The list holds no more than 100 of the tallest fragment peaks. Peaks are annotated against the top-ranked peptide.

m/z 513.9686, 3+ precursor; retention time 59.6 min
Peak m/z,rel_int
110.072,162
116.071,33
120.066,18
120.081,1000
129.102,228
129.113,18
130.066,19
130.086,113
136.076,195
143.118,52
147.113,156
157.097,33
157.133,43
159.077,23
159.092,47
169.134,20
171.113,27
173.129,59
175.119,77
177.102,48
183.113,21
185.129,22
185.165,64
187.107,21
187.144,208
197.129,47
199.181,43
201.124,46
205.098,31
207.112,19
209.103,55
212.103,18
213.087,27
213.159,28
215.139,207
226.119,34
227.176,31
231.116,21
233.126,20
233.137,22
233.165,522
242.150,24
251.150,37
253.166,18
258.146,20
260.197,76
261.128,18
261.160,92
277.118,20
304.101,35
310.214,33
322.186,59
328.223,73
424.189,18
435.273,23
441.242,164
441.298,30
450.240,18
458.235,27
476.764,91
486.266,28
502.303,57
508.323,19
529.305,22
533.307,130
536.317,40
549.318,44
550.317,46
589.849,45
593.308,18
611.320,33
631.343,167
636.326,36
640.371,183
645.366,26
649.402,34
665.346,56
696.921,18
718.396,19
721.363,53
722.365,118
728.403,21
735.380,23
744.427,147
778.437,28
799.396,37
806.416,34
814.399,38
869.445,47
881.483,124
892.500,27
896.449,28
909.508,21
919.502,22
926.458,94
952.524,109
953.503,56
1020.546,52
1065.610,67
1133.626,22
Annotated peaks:
ion	m/z
y1 +K	147.113
y2 +I	260.197
y5 +GGQ	502.303
y6 +E	631.343
y7 +L	744.427
y8 +H	881.483
y8(2+)	441.242
y9 +A	952.524
y9(2+)	476.764
y10 +L	1065.610
y10(2+)	533.307
y11(2+) +L	589.849
y12(2+) +T	640.371
y13(2+) +I	696.921
b2 +FI	261.160
y1-H2O	129.102
y1-NH3	130.086
a2	233.165
LA-CO internal	157.133
LA internal	185.129
IT-CO internal	187.144
IT-H2O internal	197.129
LL-CO internal	199.181
AH internal	209.103
IT internal	215.139
LL internal	227.176
QI internal	242.150
HL internal	251.150
ITL-H2O internal	310.214
LAH internal	322.186
ITL internal	328.223
LLAH internal	435.273
immonium H	110.072
immonium F	120.081
Interpretation: FITLLAHLEGGQIK [0.99]
Modifications: none | Elemental formula: C72H118N18O19 | Theoretical neutral mass: 1538.8821 Da | Precursor mass error: +1.2 ppm | Bond coverage: 11 of 13 | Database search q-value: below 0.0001 | Measured neutral mass: 1538.884 Da

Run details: Sample source (organism): Maribacter sp. MAR_2009_72. The digestion used trypsin. Measured on Q Exactive HF (HCD).